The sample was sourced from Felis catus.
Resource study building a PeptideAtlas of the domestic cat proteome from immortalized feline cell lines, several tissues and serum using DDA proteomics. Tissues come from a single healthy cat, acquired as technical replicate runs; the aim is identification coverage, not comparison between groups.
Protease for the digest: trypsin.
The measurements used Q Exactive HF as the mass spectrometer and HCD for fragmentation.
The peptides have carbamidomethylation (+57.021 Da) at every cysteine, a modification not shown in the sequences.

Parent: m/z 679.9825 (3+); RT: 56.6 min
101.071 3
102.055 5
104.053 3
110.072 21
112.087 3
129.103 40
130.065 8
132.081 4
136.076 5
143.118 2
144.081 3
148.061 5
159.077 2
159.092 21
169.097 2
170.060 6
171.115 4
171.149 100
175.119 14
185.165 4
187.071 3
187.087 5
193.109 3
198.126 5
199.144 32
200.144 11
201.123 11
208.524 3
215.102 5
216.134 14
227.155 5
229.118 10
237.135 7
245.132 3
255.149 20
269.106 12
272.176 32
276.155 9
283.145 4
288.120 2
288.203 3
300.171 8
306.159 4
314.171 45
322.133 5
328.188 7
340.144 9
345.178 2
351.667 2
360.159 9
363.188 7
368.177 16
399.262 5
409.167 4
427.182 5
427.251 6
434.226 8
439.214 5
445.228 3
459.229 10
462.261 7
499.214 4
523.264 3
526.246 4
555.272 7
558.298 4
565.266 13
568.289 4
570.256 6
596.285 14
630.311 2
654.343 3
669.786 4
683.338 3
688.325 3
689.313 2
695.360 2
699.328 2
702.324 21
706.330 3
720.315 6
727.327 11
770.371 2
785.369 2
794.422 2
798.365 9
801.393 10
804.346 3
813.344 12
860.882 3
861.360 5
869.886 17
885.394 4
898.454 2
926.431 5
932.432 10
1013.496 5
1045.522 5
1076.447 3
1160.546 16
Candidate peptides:
#1 WLLGETSSASQGDEDMRR (0.99)
PTMs: none | Formula: C83H132N26O32S | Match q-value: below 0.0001 | From protein: Paralemmin-1 (PALM, A0ABI8A3Z7) | Observed mass: 2036.926 Da | Stretches of unproven order: G4-E5, S7-D13, E14-D15, M16-R17
Assigned peaks: 175.119: y1+, 462.261: y3+, 706.330: y5+, 669.786: y12++, 720.315: y13++, 813.344: y15++, 869.886: y16++, 926.431: y17++, 300.171: b2+, 688.325: y5-H2O+, 1076.447: y9-NH3+, 860.882: y16-H2O++, 272.176: a2+, 101.071: Q immonium, 102.055: E immonium, 104.053: M immonium, 112.087: R-NH3 immonium, 159.092: W immonium